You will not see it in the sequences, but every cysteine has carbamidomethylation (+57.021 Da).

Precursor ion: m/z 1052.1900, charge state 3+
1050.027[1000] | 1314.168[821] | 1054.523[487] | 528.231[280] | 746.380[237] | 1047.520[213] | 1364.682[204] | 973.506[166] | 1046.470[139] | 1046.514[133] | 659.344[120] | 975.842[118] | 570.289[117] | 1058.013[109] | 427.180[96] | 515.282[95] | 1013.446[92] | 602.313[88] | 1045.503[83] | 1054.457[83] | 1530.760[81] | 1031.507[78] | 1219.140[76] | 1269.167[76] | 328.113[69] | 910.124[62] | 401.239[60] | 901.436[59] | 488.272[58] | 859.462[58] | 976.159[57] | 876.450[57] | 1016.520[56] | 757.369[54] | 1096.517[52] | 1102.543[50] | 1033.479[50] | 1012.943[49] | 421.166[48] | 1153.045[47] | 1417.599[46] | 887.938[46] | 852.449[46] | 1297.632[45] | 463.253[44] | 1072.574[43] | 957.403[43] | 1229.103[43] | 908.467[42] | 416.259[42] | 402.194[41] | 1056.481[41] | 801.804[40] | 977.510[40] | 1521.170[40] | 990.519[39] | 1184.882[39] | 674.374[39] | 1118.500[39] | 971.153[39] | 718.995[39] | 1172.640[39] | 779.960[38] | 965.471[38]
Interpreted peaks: {"y9(2+)": 515.282, "y15(2+)": 887.938, "y17(2+) +WT": 1031.507, "y22(2+)": 1314.168, "y23(2+) +T": 1364.682, "b3 +DDP": 328.113, "b4 +V": 427.180, "b5 +T": 528.231, "parent-NH3(3+)": 1046.514}
First choice: DDPVTPLLNQWTYQAM[Oxidation]VHELIGLQDNK, weak

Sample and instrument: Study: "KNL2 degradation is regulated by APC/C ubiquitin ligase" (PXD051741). Sample species: Arabidopsis thaliana. Sample details: extract: IgG bead affinity purification, in-gel tryptic digest. Protease used: trypsin. These spectra were measured on maXis.